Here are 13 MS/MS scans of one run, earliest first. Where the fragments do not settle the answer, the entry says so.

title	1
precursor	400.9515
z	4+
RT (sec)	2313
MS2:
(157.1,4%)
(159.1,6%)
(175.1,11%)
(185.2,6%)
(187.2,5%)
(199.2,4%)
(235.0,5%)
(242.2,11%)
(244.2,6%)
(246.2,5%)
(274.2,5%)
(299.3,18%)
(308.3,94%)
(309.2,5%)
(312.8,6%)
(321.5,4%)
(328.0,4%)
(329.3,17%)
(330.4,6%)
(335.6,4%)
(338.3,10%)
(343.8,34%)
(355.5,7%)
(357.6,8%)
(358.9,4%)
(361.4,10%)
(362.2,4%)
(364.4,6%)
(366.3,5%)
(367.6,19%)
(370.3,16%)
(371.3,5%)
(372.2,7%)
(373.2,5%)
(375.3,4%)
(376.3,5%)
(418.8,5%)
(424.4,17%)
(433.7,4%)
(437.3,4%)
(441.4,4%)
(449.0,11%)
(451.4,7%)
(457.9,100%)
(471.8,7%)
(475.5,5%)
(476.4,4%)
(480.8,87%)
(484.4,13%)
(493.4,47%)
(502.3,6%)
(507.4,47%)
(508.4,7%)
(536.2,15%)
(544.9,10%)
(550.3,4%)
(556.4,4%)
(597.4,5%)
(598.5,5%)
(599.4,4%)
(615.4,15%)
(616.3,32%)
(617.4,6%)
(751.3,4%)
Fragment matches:
244.2: y2 +PK
615.4: y5 +PHH
308.3: y5++
343.8: y6++ +A
457.9: y8++ +DL
493.4: y9++ +A
329.3: y9+++
550.3: y10++ +N
367.6: y10+++
274.2: b2 +C[+57.0215]L
502.3: b4 +LN[+0.9840]
616.3: b5 +N
246.2: a2
484.4: y9-H2O++ or b4-H2O
617.4: b5 iso1
ID: C[+57.0215]LLN[+0.9840]NADLAPHHPK (favoured); C[+57.0215]LLNN[+0.9840]ADLAPHHPK (outside chance)
Too few site-determining ions to place the modification firmly.

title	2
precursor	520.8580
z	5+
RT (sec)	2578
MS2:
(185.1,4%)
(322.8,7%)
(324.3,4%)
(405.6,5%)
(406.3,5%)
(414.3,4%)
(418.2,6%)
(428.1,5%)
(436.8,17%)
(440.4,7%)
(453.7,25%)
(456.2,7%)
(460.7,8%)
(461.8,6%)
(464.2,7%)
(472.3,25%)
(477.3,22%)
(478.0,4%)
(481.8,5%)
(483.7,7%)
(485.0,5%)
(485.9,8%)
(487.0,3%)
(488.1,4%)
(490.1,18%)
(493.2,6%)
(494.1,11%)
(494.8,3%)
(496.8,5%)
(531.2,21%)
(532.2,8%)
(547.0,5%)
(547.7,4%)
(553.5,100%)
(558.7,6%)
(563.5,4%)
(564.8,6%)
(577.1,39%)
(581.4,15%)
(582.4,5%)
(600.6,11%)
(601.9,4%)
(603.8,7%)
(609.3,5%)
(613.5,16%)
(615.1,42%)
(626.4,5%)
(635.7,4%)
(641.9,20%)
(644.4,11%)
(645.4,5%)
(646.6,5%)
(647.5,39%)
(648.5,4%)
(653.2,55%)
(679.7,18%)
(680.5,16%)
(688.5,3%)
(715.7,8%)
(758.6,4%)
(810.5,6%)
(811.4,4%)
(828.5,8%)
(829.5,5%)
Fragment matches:
647.5: y5
679.7: y11++
453.7: y11+++
715.7: y12++ +A
553.5: y14+++ +DL
577.1: y15+++ +A
615.1: y16+++ +N
653.2: y17+++ +N
418.2: b3 +[+27.9949]-TKC[+57.0215]
531.2: b4 +L
644.4: b5 +L
758.6: b6 +N
436.8: b7++ +N
472.3: b8++ +A
626.4: b5-H2O
532.2: b4 iso1
645.4: b5 iso1
648.5: y5 iso1
ID: [+27.9949]-TKC[+57.0215]LLNNADLAPHHPKDPVEM[+15.9949]R (favoured); T[+27.9949]KC[+57.0215]LLNNADLAPHHPKDPVEM[+15.9949]R (outside chance); TK[+27.9949]C[+57.0215]LLNNADLAPHHPKDPVEM[+15.9949]R (outside chance)
Too few site-determining ions to place the modification firmly.

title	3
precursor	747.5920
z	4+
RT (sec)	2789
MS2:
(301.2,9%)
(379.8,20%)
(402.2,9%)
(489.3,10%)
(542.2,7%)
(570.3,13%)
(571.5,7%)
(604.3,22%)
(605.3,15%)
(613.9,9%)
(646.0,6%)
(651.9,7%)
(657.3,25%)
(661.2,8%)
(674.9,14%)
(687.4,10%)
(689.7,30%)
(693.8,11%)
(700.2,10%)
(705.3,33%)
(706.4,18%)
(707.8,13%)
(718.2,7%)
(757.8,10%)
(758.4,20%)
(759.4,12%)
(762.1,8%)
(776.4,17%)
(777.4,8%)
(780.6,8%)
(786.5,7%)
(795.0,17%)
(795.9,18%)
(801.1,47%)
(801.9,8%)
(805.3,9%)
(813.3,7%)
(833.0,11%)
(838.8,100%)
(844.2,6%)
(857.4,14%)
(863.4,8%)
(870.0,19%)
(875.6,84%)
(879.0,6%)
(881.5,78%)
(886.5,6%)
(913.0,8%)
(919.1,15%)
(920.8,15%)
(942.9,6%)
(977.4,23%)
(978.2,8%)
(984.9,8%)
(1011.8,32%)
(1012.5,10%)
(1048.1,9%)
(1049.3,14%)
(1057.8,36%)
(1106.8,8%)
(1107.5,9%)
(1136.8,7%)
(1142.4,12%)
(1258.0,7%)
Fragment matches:
402.2: y4
489.3: y5 +S
604.3: y6 +N[+0.9840]
705.3: y7 +T
776.4: y8 +A
875.6: y9 +V
1057.8: y19++
570.3: b6
786.5: b8 +ES
977.4: b18++
1106.8: b20++ +C[+57.0215]V
1142.4: b21++ +A
687.4: y7-H2O
1048.1: b19-H2O++
706.4: y7 iso1
777.4: y8 iso1
ID: SGALQIESSEETDQGKYEC[+57.0215]VATN[+0.9840]SAGVR (probable)
Intensity explained: 30%

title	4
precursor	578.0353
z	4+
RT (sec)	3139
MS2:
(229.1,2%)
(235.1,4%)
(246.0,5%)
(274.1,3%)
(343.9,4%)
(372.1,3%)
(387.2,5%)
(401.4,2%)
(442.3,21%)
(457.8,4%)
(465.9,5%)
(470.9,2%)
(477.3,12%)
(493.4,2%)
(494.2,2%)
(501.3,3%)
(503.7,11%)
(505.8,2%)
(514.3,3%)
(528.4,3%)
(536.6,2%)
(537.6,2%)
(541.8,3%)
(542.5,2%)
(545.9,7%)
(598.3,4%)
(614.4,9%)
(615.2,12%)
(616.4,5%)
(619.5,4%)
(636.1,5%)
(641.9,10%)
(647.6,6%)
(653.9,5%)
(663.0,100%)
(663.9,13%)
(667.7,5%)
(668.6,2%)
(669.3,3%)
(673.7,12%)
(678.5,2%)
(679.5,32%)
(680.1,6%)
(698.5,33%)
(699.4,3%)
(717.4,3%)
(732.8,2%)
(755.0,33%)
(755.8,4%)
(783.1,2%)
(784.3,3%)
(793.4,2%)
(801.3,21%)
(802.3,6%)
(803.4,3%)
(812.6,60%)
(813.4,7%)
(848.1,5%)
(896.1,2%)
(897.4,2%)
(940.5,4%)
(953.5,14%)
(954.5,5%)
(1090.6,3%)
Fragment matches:
953.5: y8
477.3: y8++
1090.6: y9 +H
614.4: y10++ +H
663.0: y11++ +P
442.3: y11+++
698.5: y12++ +A
755.0: y13++ +L
503.7: y13+++
812.6: y14++ +D
848.1: y15++ +A
641.9: y17+++ +NN
274.1: b2 +C[+57.0215]L
387.2: b3 +L
501.3: b4 +N
615.2: b5 +N
801.3: b7 +AD
669.3: b6-NH3
784.3: b7-NH3
897.4: b8-NH3
246.0: a2
673.7: y18-H2O+++ or y18-NH3+++
616.4: b5 iso1
802.3: b7 iso1
954.5: y8 iso1
ID: C[+57.0215]LLNNADLAPHHPKD[-18.0106]PVEMR (uncertain); C[+57.0215]LLNNADLAPHHPKDPVE[-18.0106]MR (outside chance)
Too few site-determining ions to place the modification firmly.

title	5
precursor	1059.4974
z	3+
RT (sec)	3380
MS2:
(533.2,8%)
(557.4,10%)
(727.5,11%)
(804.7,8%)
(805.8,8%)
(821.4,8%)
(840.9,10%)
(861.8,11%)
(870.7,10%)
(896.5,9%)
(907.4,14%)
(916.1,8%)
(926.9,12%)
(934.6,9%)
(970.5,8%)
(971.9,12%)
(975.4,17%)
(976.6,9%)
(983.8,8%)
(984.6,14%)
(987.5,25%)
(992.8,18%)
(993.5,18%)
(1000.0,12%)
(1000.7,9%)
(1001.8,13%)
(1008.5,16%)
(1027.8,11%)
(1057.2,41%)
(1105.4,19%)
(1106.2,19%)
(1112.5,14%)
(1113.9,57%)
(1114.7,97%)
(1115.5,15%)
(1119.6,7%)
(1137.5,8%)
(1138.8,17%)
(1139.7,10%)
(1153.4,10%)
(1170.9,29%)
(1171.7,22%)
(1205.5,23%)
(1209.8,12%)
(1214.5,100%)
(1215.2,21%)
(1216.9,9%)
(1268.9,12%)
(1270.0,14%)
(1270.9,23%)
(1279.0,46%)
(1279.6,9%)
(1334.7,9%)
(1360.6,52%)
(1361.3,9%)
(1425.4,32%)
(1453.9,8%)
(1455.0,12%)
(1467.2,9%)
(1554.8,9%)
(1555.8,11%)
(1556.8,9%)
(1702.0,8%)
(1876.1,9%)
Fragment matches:
557.4: y5
1138.8: y10
1453.9: y12 +WE
727.5: y12++
1554.8: y13 +T
1702.0: y14 +F
1008.5: y17++ +GQQ
1113.9: y19++ +DP
1170.9: y20++ +I
1214.5: y21++ +S
1279.0: y22++ +E
533.2: b9++
1467.2: b25++
896.5: y8-H2O
984.6: y9-NH3
970.5: y16-H2O++
1139.7: y10 iso1
ID: LSQEYESIDPGQQFTWEHSN[+0.9840]LEANKPK (uncertain); LSQEYESIDPGQQFTWEHSNLEAN[+0.9840]KPK (outside chance)
Too few site-determining ions to place the modification firmly.

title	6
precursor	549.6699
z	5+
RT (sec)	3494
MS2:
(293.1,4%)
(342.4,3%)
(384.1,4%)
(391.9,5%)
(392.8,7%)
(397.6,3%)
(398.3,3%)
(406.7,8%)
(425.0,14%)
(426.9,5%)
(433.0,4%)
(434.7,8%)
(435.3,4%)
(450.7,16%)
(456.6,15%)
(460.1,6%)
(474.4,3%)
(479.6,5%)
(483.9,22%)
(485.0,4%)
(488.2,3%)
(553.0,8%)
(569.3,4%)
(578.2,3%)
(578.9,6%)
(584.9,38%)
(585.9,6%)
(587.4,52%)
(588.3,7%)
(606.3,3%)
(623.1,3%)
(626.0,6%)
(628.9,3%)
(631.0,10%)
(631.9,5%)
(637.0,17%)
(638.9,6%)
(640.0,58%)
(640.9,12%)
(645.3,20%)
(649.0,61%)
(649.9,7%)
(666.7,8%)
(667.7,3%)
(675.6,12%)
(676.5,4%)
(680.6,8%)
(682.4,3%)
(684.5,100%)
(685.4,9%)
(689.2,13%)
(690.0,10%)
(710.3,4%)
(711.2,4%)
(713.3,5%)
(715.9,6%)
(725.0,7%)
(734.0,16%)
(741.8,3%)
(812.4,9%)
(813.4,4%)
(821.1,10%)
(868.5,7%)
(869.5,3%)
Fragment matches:
569.3: y5
682.4: y6 +I
868.5: y8 +GE
649.0: y12++
684.5: y13++ +A
734.0: y14++ +V
821.1: y15++ +C[+71.0371]
645.3: y17+++ +YE
713.3: b6
812.4: b7 +V
689.2: b11++
584.9: y11++ or y16-H2O+++
640.0: b10++ or y12-H2O++
813.4: b7 iso1
869.5: y8 iso1
ID: TPRDENVYEC[+71.0371]VAQNSVGEITIHAK (probable)
Intensity explained: 48%

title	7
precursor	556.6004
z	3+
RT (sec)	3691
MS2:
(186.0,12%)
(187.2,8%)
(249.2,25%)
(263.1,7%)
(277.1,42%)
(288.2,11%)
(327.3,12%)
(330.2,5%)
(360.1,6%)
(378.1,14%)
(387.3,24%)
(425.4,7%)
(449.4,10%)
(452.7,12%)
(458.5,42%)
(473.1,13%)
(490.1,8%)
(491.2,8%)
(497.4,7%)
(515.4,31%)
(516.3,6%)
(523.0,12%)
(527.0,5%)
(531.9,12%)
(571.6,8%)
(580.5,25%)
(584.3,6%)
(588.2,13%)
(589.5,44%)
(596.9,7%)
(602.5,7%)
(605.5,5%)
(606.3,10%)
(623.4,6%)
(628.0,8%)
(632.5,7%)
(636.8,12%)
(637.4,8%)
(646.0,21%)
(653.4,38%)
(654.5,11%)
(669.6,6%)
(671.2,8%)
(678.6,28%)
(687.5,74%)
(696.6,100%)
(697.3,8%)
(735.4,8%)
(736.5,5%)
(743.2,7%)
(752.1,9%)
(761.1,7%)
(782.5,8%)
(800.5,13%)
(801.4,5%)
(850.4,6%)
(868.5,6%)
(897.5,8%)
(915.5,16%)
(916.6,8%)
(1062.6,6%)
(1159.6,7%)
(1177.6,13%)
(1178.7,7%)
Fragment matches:
288.2: y2 +LR
387.3: y3 +V
515.4: y5 +GA
602.5: y6 +S
800.5: y8 +ES[-18.0106]
915.5: y9 +D
1062.6: y10 +F
531.9: y10++
1177.6: y11 +D
589.5: y11++
646.0: y12++ +I
696.6: y13++ +T
761.1: y14++ +E
277.1: b2 +FE
378.1: b3 +T
606.3: b5 +ID
868.5: b7 +FD
497.4: y5-H2O
584.3: y6-H2O
327.3: y7-H2O++
449.4: y9-H2O++
1159.6: y11-H2O
580.5: y11-H2O++
636.8: y12-H2O++
687.5: y13-H2O++
752.1: y14-H2O++
360.1: b3-H2O
588.2: b5-H2O
735.4: b6-H2O
850.4: b7-H2O
596.9: b11-H2O++
249.2: a2
458.5: y9++ or y4
516.3: y5 iso1
801.4: y8 iso1
916.6: y9 iso1
1178.7: y11 iso1
ID: FETIDFDES[-18.0106]SGAVLR (uncertain); FETIDFDESS[-18.0106]GAVLR (outside chance); FETIDFDE[-18.0106]SSGAVLR (outside chance)
Too few site-determining ions to place the modification firmly.

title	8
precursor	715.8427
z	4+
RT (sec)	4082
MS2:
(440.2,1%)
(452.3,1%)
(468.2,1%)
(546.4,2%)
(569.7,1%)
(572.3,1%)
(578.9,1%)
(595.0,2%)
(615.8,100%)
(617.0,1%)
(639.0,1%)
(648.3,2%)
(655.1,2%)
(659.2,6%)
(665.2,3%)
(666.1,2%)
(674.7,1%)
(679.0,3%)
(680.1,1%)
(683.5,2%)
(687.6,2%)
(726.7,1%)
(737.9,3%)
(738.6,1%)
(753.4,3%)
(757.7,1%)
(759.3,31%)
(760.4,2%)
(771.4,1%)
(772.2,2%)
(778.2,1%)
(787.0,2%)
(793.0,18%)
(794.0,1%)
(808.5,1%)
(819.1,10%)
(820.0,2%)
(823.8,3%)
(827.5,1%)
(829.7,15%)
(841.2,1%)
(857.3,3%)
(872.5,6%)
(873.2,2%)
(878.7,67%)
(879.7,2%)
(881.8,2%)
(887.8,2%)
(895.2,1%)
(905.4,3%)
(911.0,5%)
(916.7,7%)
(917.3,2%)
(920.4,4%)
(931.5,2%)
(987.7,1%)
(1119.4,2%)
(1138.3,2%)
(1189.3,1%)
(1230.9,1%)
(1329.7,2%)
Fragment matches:
772.2: y6
819.1: y14++
546.4: y14+++
759.3: y20+++
829.7: y22+++ +QT[-18.0106]
878.7: y23+++ +F
916.7: y24+++ +N
683.5: b6
ID: INFQT[-18.0106]PGM[+15.9949]LSHPPIPITDMAEHMER (uncertain); INFQTPGM[+15.9949]LS[-18.0106]HPPIPITDMAEHMER (outside chance); INFQT[-18.0106]P[+15.9949]GMLSHPPIPITDMAEHMER (outside chance)
Too few site-determining ions to place the modification firmly.

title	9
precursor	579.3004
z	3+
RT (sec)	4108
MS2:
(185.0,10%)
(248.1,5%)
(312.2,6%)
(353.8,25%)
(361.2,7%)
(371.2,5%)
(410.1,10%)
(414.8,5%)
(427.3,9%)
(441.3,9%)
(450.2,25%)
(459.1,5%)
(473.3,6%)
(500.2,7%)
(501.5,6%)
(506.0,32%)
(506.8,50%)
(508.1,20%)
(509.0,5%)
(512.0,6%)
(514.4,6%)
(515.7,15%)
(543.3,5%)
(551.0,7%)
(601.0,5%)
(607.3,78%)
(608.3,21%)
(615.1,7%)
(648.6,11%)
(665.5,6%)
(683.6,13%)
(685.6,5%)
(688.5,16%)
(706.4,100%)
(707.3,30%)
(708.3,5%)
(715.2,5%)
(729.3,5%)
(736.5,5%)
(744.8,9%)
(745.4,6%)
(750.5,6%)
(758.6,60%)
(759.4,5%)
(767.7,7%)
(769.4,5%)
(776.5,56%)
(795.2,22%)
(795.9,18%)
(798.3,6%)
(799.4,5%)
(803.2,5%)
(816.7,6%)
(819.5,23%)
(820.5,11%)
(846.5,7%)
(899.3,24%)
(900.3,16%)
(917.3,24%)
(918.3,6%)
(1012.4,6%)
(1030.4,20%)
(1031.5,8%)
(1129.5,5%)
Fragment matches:
248.1: y2 +TK
361.2: y3 +L
508.1: y4 +M[+15.9949]
607.3: y5 +V
706.4: y6 +V
353.8: y6++
819.5: y7 +I
410.1: y7++
683.6: y12++
776.5: y13++ +W
185.0: b2 +AL
371.2: b3 +W
500.2: b4 +E
729.3: b6 +N[+0.9840]N
917.3: b8 +ST
1030.4: b9 +I
515.7: b9++
1129.5: b10 +V
688.5: b12++ +VM[+15.9949]
744.8: b13++ +L
795.2: b14++ +T
798.3: b7-H2O
899.3: b8-H2O
450.2: b8-H2O++
1012.4: b9-H2O
506.8: b9-H2O++
509.0: y4 iso1
608.3: y5 iso1
707.3: y6 iso1
820.5: y7 iso1
900.3: b8-H2O iso1
918.3: b8 iso1
1031.5: b9 iso1
ID: ALWEN[+0.9840]NSTIVVM[+15.9949]LTK (uncertain); ALWENN[+0.9840]STIVVM[+15.9949]LTK (outside chance)
Too few site-determining ions to place the modification firmly.

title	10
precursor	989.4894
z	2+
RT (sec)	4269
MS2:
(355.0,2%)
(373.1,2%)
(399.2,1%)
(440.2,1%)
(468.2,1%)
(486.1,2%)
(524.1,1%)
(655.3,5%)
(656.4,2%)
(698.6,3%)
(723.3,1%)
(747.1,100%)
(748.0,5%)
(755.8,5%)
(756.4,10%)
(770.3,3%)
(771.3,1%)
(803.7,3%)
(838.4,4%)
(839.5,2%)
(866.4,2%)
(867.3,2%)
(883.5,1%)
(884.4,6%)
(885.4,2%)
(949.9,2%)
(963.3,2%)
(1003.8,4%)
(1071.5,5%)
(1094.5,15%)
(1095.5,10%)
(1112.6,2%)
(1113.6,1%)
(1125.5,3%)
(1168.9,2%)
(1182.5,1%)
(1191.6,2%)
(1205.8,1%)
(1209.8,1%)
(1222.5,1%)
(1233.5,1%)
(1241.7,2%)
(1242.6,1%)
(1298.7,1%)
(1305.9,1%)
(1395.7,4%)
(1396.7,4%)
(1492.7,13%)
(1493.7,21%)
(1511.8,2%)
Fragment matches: none
ID: unidentified

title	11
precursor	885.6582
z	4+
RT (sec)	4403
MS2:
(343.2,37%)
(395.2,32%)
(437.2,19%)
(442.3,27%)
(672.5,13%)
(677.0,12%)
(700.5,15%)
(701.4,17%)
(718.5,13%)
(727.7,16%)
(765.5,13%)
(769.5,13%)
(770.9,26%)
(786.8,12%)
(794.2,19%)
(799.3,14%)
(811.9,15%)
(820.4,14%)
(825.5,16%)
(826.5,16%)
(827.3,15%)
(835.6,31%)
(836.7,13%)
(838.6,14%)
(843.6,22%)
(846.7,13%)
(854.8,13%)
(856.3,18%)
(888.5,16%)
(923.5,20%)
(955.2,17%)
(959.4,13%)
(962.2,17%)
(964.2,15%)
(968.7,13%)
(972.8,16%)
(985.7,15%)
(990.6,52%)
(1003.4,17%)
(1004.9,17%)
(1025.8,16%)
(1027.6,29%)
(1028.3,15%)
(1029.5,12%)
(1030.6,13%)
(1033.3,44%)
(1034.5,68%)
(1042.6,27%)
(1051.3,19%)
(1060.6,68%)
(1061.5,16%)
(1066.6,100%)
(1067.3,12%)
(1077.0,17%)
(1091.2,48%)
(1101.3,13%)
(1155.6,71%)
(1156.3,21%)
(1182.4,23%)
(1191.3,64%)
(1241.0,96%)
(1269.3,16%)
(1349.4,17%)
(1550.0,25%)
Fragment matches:
343.2: y3 +PAR
442.3: y4 +V
672.5: y6 +TE
843.6: y8 +GN
1003.4: y9 +C[+57.0215]
1060.6: y10 +G
962.2: y18++
437.2: b3 +[+27.9949]-NYM
765.5: b6 +VQT
1034.5: b17++
1091.2: b18++ +L
1155.6: b19++ +E
1191.3: b20++ +A
1241.0: b21++ +V
1269.3: b22++ +G
1349.4: b23++ +C[+57.0215]
1550.0: b27++
825.5: y8-H2O
826.5: y8-NH3
1061.5: y10 iso1
ID: [+27.9949]-NYMVQTEDQYGFIHEALLEAVGC[+57.0215]GNTEVPAR (outside chance); NYMVQT[+27.9949]EDQYGFIHEALLEAVGC[+57.0215]GNTEVPAR (outside chance)
Too few site-determining ions to place the modification firmly.

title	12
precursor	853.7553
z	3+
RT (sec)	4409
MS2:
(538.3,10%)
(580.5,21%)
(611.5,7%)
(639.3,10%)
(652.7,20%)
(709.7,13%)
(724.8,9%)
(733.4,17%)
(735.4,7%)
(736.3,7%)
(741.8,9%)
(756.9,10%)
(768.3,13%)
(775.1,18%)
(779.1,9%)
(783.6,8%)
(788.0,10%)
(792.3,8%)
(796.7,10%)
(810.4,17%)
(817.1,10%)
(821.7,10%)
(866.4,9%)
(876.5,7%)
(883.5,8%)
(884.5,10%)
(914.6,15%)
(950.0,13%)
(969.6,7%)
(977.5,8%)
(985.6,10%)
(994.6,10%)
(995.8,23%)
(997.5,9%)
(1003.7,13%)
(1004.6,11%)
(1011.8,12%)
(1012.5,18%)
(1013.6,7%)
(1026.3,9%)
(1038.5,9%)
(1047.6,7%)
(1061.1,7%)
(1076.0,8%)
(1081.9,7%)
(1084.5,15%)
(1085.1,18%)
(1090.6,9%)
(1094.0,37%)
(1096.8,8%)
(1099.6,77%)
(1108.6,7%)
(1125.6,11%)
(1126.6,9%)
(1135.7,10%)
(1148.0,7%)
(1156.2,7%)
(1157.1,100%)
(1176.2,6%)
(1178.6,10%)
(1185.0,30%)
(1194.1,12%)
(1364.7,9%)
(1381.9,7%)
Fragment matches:
538.3: y4
639.3: y5 +T
768.3: y6 +E
883.5: y7 +D
1012.5: y8 +E
1125.6: y9 +L
1364.7: y12 +GS[-18.0106]L
1047.6: y19++
1011.8: b19++
994.6: y8-H2O
1108.6: y9-NH3
876.5: b8-H2O
977.5: b9-H2O
866.4: y7-NH3 or a8
1013.6: y8 iso1
1126.6: y9 iso1
ID: HNVDDSLLTTVGS[-18.0106]LLEDETYTVR (outside chance); HNVDD[-18.0106]SLLTTVGSLLEDETYTVR (outside chance); HNVDDS[-18.0106]LLTTVGSLLEDETYTVR (outside chance)
Too few site-determining ions to place the modification firmly.

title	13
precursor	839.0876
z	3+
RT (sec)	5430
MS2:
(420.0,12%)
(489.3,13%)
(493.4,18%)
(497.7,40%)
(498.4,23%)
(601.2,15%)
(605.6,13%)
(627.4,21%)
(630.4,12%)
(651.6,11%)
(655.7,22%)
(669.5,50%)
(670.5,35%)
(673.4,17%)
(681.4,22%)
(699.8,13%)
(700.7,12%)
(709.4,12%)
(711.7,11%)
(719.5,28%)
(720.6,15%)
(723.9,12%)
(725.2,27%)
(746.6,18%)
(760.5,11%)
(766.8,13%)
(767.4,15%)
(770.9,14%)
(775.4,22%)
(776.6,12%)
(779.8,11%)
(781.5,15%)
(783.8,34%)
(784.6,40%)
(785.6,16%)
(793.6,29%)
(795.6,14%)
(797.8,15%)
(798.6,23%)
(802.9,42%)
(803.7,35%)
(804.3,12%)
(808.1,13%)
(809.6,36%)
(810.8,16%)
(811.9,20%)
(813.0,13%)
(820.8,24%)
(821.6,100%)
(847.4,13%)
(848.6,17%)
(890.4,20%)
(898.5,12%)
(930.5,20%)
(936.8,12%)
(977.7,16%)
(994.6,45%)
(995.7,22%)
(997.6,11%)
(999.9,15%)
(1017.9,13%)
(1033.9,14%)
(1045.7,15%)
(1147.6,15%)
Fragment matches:
669.5: y6
798.6: y7 +E
994.6: y9 +PV
784.6: y13++
890.4: y15++ +IV
930.5: b9-H2O
995.7: y9 iso1
ID: MLSATTMIVQ[+0.9840]WEEPVEPNGLIR (uncertain)

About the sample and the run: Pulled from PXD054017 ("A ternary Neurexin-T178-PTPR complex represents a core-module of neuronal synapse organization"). Species listed for the study: Mus musculus and Rattus norvegicus. Multi-epitope affinity purifications with many antibodies against synaptic proteins, using solubilized mouse brain membranes, were analysed by label-free MS to map trans-synaptic protein networks; IgG and target-knockout APs serve as negative controls. Knockdown of the tetraspanin T178B in cultured neurons tested its role in the Neurexin-T178-PTPR core module. Sample conditions: material: brain membrane fraction; treatment: affinity purification with anti-PTPRS; method: Orbitrap Elite, CID top10. The enzyme used for digestion was trypsin. The method of fragmentation was CID. Fragment masses are of low resolution, good to about 0.5 m/z.